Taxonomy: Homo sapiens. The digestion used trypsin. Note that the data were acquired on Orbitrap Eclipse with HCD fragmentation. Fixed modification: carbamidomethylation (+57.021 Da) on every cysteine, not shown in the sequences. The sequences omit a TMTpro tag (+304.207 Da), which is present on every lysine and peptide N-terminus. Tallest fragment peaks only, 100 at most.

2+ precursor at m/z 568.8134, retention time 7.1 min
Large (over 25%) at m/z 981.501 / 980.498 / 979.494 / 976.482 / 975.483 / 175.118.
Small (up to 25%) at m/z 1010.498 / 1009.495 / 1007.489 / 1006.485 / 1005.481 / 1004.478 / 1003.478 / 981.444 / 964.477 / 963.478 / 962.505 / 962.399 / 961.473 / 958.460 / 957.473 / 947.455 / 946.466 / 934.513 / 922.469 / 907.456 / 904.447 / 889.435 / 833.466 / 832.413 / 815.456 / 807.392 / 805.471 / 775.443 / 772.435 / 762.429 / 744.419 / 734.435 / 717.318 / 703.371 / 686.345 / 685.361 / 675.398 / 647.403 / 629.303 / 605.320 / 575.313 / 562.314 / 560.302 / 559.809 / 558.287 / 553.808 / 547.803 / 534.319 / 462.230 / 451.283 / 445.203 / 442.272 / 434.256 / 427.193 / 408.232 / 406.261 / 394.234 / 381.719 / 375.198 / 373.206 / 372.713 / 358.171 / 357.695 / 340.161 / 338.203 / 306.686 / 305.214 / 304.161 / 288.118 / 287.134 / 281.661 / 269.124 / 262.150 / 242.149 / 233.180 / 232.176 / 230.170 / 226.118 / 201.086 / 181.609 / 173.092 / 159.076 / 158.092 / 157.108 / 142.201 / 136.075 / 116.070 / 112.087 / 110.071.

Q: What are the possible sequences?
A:
#1 EQLSAER 0.99

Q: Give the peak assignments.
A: 175.118 y1, 703.371 y6, 562.314 b2, 675.398 b3, 762.429 b4, 434.256 b1, 833.466 b5, 962.505 b6, 559.809 p-H2O++, 744.419 b4-H2O, 287.134 y2-NH3, 575.313 y5, 158.092 y1-NH3, 462.230 y4, 358.171 y3-NH3, 445.203 y4-NH3, 647.403 a3, 375.198 y3, 815.456 b5-H2O, 305.214 whole tag, 406.261 a1, 686.345 y6-NH3, 304.161 y2, 934.513 a6, 685.361 y6-H2O, 560.302 p-NH3++, 805.471 a5, 288.118 int SAE, 534.319 a2, 558.287 y5-NH3, 112.087 imm R-NH3, 734.435 a4, 157.108 y1-H2O